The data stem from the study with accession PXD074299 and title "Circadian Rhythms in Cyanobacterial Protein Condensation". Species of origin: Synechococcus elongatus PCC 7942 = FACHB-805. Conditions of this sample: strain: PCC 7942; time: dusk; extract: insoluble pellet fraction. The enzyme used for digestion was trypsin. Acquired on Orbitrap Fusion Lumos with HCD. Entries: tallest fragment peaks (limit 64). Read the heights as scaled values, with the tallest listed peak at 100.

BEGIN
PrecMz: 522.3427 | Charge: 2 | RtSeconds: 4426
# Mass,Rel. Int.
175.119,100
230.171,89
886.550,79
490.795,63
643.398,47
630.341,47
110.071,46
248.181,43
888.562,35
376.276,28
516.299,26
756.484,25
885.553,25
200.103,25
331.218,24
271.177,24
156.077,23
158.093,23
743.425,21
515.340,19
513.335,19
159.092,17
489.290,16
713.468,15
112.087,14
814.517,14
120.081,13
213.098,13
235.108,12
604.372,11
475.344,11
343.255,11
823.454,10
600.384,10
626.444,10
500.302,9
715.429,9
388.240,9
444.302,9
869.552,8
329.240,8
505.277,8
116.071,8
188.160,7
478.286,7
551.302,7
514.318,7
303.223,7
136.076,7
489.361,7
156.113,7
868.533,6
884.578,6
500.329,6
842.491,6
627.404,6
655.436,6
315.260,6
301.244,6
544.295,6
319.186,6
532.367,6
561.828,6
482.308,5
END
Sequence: [TMT6plex]-TLAQLIR
Probability: 0.50
Other contenders: [TMT6plex]-TLAQLLR, 0.50
Measured neutral mass: 1042.671 Da
Fragment ions for the first candidate: immonium R-NH3 112.09; y1-NH3 158.09; y1 175.12; cleaved tag 230.17; y2-NH3 271.18; a1 303.22; b1 331.22; b2 444.30; parent-H2O++ 513.34; b3 515.34; y5 600.38; b4 643.40; y6 713.47; b5 756.48